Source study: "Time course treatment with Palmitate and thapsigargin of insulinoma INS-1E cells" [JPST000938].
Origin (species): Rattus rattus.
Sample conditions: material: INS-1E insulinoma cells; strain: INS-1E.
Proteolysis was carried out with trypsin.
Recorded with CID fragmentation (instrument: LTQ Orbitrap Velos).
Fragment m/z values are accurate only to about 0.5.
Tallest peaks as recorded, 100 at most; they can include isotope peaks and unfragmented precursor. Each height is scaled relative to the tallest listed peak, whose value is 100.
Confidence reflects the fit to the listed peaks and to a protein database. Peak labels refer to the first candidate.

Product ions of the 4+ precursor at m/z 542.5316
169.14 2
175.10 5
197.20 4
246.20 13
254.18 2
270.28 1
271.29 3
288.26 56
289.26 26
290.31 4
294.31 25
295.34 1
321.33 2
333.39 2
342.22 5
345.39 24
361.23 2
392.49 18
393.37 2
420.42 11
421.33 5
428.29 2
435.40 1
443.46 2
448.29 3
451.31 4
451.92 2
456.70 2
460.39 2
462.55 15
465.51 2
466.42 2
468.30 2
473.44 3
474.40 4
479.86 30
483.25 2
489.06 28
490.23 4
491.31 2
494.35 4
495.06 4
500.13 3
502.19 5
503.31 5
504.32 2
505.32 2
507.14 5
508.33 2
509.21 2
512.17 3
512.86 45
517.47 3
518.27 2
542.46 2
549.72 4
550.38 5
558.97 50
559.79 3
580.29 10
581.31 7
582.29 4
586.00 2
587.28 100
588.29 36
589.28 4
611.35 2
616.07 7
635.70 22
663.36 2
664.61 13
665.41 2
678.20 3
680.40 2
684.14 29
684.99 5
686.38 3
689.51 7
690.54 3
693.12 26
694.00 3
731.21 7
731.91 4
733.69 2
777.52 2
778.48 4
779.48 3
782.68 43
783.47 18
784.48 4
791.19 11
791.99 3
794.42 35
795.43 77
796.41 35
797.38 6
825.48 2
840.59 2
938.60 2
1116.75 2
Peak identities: 175.10 [y1] | 246.20 [y2] | 361.23 [y3] | 587.28 [y5] | 294.31 [y5^2] | 686.38 [y6] | 392.49 [y7^2] | 840.59 [y8] | 689.51 [b3] | 345.39 [b3^2] | 558.97 [b7^2] | 664.61 [b9^2] | 693.12 [b10^2] | 791.19 [b12^2] | 684.14 [b10-H2O^2] | 588.29 [y5 isotope] | 690.54 [b3 isotope]
Sequences that fit:
  (itraq8)-RLDPDSQPNGPVPEDAR, very high
Precursor error: +0.0 ppm | Explained intensity: 36% | Bond coverage: 9 of 16 | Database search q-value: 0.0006 | Neutral mass: 2166.097 Da